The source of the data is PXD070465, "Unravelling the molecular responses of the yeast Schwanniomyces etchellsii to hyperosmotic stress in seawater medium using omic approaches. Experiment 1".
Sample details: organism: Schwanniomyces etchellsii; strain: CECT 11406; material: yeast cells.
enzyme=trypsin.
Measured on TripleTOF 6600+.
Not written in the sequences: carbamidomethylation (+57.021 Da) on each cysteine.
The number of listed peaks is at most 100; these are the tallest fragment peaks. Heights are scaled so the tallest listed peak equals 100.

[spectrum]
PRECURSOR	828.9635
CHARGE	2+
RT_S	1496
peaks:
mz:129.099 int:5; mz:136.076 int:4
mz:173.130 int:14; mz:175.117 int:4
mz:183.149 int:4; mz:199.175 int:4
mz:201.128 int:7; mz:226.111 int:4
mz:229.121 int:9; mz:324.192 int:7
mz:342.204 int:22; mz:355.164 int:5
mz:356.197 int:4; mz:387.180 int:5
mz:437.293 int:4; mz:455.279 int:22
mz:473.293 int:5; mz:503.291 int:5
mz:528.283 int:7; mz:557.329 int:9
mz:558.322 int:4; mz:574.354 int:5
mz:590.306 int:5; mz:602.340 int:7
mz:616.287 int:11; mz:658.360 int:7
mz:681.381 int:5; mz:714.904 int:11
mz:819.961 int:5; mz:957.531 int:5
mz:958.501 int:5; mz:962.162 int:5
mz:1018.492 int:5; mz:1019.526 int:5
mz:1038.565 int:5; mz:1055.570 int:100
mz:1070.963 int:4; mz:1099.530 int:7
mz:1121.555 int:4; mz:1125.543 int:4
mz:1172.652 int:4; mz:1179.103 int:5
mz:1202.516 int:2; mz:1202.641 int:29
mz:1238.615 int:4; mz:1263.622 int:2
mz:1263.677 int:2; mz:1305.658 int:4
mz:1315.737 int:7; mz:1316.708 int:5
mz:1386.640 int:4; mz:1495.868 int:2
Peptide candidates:
* EVLLFPTLKPDQEK (probable)
Precursor mass error: -0.6 ppm
Intensity explained: 58%
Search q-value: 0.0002
Precursor neutral mass: 1655.912 Da
Order not shown by the fragments: E1-V2, P6-K9, P10-K14
Ions assigned: 1055.570 y(9) | 1202.641 y(10) | 342.204 b(3) | 455.279 b(4) | 616.287 y(5) | 714.904 y(12) 2+ | 229.121 b(2) | 324.192 b(3)-H2O | 528.283 y(9) 2+ | 658.360 y(11) 2+ | 1315.737 y(11) | 387.180 y(3)-NH3 | 819.961 p-H2O 2+ | 1038.565 y(9)-NH3